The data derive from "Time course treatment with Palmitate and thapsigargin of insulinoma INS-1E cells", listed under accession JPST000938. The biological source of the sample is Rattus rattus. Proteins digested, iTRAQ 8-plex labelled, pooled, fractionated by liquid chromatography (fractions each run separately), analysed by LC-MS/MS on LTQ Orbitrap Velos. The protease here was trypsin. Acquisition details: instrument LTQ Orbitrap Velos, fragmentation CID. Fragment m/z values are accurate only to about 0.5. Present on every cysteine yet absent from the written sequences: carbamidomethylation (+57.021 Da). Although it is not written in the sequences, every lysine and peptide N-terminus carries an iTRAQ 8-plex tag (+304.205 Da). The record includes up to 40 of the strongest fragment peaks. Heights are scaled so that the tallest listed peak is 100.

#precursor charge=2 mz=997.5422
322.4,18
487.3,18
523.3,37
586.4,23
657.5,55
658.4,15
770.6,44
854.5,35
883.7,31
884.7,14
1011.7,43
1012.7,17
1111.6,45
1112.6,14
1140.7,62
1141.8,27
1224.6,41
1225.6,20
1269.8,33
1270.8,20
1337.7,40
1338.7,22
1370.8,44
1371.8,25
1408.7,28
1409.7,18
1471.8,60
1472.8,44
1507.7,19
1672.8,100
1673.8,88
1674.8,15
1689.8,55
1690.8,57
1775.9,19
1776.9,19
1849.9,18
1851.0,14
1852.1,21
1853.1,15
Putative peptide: W[+31.9898]TTEEQLLAVQAIR [90%]
Modified residues: dioxidation on W1
Chemical formula: C81[13C]7H144N23[15N]O28
Calculated mass: 1993.0787 Da
Precursor error: -4.4 ppm
Matched intensity: 67%
Bonds covered: 10 of 13
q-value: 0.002
Order not shown by the fragments: Q11-R14
Ions assigned:
y4: 487.3
y5: 586.4
y6: 657.5
y7: 770.6
y8: 883.7
y9: 1011.7
y10: 1140.7
y11: 1269.8
y12: 1370.8
y13: 1471.8
b1: 523.3
b4: 854.5
b6: 1111.6
b7: 1224.6
b8: 1337.7
b9: 1408.7
b10: 1507.7
y6 M+1: 658.4
y8 M+1: 884.7
y9 M+1: 1012.7
b6 M+1: 1112.6
y10 M+1: 1141.8
b7 M+1: 1225.6
y11 M+1: 1270.8
b8 M+1: 1338.7
y12 M+1: 1371.8
b9 M+1: 1409.7
y13 M+1: 1472.8